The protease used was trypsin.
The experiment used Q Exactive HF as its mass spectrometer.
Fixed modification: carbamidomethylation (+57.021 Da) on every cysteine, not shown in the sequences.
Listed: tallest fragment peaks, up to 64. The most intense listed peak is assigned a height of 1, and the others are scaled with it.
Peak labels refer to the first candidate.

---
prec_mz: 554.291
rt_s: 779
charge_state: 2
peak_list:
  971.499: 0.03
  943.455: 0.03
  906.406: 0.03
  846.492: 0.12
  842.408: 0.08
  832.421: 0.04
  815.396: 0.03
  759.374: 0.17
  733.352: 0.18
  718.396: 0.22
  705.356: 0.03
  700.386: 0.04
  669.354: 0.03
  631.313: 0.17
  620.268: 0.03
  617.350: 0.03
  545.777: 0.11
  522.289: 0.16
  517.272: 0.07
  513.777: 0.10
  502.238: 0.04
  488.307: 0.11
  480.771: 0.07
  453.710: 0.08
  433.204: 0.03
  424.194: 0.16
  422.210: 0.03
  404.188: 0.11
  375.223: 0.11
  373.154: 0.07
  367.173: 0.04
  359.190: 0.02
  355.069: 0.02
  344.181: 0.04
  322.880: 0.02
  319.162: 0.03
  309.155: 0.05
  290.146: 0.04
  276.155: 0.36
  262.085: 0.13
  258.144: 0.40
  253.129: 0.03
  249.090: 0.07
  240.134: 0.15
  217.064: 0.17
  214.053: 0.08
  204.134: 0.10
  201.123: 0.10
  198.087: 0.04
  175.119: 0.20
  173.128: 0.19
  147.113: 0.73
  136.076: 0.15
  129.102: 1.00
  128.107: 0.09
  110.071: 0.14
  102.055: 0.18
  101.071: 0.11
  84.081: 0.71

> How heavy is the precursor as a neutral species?
1106.567 Da; that is (m/z − 1.00728) times 2.

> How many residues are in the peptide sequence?
The peptide has 9 residues.

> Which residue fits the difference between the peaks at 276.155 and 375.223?
That is a gap of 99.068, so it matches valine (V) (residue mass 99.068).

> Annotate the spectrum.
  147.113 y1
  276.155 y2
  375.223 y3
  488.307 y4
  617.350 y5
  718.396 y6
  846.492 y7
  480.771 y8++
  262.085 b2
  620.268 b5
  733.352 b6
  832.421 b7
  129.102 y1-H2O
  258.144 y2-H2O
  700.386 y6-H2O
  198.087 b2-CH4SO
  373.154 b3-NH3
  669.354 b6-CH4SO
  815.396 b7-NH3
  943.455 b8-H2O
  705.356 a6
  522.289 parent-CH4SO++
  545.777 parent-NH3++
  344.181 int. TEL
  359.190 int. KTE
  84.081 Imm-K-NH3
  102.055 Imm-E

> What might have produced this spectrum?
M[Oxidation]NKTELVEK
Certainty: almost certain, 99%